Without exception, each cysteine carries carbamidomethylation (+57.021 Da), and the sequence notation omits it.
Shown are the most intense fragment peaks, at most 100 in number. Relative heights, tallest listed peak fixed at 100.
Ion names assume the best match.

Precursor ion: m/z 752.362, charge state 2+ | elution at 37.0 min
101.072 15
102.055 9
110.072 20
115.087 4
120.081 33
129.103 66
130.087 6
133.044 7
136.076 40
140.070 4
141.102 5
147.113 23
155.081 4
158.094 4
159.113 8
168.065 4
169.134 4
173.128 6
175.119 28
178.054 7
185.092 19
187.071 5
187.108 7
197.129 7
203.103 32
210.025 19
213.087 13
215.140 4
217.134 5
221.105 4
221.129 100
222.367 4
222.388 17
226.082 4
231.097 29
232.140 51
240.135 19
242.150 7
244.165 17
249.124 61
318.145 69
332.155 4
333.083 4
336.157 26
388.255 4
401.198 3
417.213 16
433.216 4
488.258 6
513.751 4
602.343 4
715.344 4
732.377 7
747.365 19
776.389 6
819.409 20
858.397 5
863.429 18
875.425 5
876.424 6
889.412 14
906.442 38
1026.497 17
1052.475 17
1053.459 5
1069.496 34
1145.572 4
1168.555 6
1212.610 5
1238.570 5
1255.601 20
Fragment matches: 175.119 y1 +R, 232.140 y2 +G, 732.377 y6, 819.409 y7 +S, 906.442 y8 +S, 1069.496 y9 +Y, 1168.555 y10 +V, 1255.601 y11 +S, 249.124 b2 +TF, 336.157 b3 +S, 158.094 y1-NH3, 715.344 y6-NH3, 401.198 y7-H2O++, 889.412 y8-NH3, 1052.475 y9-NH3, 1238.570 y11-NH3, 318.145 b3-H2O, 417.213 b4-H2O, 221.129 a2, 159.113 int(SV-CO), 187.071 int(Q(deam)G), 187.108 int(SV), 101.072 immonium Q, 120.081 immonium F, 136.076 immonium Y
Putative peptide: TFSVYSSSRQQ(deam)GR 80% / TFSVYSSSRQ(deam)QGR 20%
Precursor neutral mass: 1502.709 Da

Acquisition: Source organism: Homo sapiens. Experimental condition: material: colon tissue; method: LC-MS/MS, Q Exactive HF. Proteolysis was carried out with trypsin. Ions fragmented via HCD.